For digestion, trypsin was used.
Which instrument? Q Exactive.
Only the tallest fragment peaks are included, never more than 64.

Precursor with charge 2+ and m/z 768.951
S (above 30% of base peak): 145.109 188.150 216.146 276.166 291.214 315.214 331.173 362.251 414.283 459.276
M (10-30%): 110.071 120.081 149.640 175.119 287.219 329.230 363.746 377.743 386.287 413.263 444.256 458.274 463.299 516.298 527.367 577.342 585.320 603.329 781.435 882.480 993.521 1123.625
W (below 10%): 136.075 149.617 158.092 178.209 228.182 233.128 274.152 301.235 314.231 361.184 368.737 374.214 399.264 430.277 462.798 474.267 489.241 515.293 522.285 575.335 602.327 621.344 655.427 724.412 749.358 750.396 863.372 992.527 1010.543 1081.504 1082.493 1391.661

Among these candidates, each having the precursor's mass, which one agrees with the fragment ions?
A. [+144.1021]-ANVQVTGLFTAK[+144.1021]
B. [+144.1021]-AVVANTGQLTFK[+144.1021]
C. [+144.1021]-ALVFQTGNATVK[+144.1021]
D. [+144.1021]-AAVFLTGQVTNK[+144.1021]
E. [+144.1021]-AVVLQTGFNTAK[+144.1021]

Answer E: [+144.1021]-AVVLQTGFNTAK[+144.1021]. Matched fragment ions of the b and y series: 4 for A, 5 for B, 3 for C, 2 for D and 14 for E.

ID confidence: 99%
Identified fragments:
120.081  imm(F)
145.109  intact tag
188.150  a1
216.146  b1
287.219  a2
291.214  y1
315.214  b2
362.251  y2
386.287  a3
414.283  b3
463.299  y3
527.367  b4
577.342  y4
603.329  y10-NH3(2+)
655.427  b5
724.412  y5
781.435  y6
882.480  y7
992.527  y8-H2O
993.521  y8-NH3
1010.543  y8
1123.625  y9